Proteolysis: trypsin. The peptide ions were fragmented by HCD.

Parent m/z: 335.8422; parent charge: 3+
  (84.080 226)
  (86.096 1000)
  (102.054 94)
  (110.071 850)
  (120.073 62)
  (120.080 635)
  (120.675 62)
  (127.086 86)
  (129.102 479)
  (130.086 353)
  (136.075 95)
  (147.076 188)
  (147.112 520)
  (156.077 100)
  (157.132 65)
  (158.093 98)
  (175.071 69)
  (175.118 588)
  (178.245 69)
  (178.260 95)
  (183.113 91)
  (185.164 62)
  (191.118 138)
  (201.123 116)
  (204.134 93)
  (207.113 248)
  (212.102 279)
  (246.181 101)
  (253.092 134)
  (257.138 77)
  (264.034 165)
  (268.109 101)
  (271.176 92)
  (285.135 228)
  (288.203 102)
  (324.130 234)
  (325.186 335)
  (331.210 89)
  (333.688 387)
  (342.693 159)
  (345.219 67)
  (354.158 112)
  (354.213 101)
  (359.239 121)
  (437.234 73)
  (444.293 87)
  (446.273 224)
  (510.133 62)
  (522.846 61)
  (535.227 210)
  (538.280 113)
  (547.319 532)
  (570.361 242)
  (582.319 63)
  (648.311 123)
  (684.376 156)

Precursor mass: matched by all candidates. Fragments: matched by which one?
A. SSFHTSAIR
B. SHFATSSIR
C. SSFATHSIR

Answer: A

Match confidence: 0.99
Fragment assignments: 86.096 (imm L/I); 110.071 (imm H); 120.080 (imm F); 147.076 (a2); 158.093 (y1-NH3); 175.071 (b2); 175.118 (y1); 257.138 (FH-CO internal); 271.176 (y2-NH3); 285.135 (FH internal); 288.203 (y2); 333.688 (y6-H2O^2+); 342.693 (y6^2+); 359.239 (y3); 446.273 (y4); 547.319 (y5); 684.376 (y6)